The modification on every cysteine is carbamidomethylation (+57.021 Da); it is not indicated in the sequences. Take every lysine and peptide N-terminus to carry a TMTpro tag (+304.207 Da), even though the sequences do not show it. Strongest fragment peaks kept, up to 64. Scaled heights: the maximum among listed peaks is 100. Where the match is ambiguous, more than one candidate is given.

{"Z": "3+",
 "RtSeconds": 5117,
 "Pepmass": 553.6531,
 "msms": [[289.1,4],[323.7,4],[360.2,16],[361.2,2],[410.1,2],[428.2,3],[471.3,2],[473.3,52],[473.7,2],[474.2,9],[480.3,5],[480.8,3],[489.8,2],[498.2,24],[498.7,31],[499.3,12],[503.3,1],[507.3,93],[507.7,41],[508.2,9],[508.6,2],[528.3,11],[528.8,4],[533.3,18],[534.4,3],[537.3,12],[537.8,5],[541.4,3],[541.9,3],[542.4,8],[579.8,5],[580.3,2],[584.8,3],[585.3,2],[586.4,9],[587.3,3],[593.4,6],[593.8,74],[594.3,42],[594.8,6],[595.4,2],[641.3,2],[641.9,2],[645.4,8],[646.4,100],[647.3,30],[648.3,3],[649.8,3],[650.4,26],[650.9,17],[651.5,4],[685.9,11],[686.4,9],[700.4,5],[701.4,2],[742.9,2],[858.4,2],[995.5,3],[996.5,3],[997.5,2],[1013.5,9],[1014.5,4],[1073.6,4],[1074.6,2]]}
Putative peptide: DLLPDTNIIANR 99%
Chemical formula: C66[13C]7H124N18[15N]2O23 | Mass error: +3.1 ppm | Explained intensity: 67% | Backbone bonds with an ion: 8 of 11 | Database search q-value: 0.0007 | Source protein: ADAM metallopeptidase domain 7 (ADAM7, A0A5K1VF20) | Species: Macaca mulatta
Annotated peaks: 289.1 y2, 360.2 y3, 361.2 y3 13C, 473.3 y4, 480.3 b6 2+, 498.2 y9-H2O 2+, 507.3 y9 2+, 528.3 b7-H2O 2+, 533.3 b2, 534.4 b2 13C, 537.3 b7 2+, 584.8 b8-H2O 2+, 586.4 y5, 587.3 y5 13C, 593.8 b8 2+, 646.4 b3, 647.3 b3 13C, 650.4 b9 2+, 685.9 b10 2+, 700.4 y6, 701.4 y6 13C, 858.4 b5, 995.5 y9-H2O, 996.5 y9-NH3, 997.5 y9-NH3 13C, 1013.5 y9, 1014.5 y9 13C, 1073.6 b7, 1074.6 b7 13C

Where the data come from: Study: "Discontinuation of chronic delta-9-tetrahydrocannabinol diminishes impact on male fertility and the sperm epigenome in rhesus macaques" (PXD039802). The material is from Macaca mulatta. Sample conditions: run type: fraction series; material: seminal fluid; mixed conditions: pre-THC, moderate THC, heavy THC and post-discontinuation samples plus pooled reference. The digestion used trypsin. The instrument was Orbitrap Fusion. The fragment scans are low resolution (about ±0.5 m/z).